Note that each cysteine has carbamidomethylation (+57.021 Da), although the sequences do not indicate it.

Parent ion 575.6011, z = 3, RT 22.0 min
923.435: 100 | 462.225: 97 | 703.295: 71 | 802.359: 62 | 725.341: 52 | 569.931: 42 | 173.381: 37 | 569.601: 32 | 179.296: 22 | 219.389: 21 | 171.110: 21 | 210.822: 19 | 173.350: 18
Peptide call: ADNQHHVPTWNYSR
Certainty: 60%
Ions assigned:
923.435: 100 = y7 | 462.225: 97 = y7++ | 703.295: 71 = b6 | 802.359: 62 = b7 | 725.341: 52 = y5 | 569.931: 42 = parent-NH3+++ | 173.381: 37 = unknown | 569.601: 32 = parent-H2O+++ | 179.296: 22 = unknown | 219.389: 21 = unknown | 171.110: 21 = unknown | 210.822: 19 = unknown | 173.350: 18 = unknown

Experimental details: The analysed material came from Ferrimicrobium acidiphilum DSM 19497. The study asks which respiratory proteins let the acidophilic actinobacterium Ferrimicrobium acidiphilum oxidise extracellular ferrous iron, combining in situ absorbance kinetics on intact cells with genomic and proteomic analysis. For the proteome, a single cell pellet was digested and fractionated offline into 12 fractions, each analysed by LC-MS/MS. Experimental condition: strain: DSM 19497; material: cells. The proteins underwent trypsin digestion. The measurements used Orbitrap Fusion as the mass spectrometer and HCD for fragmentation.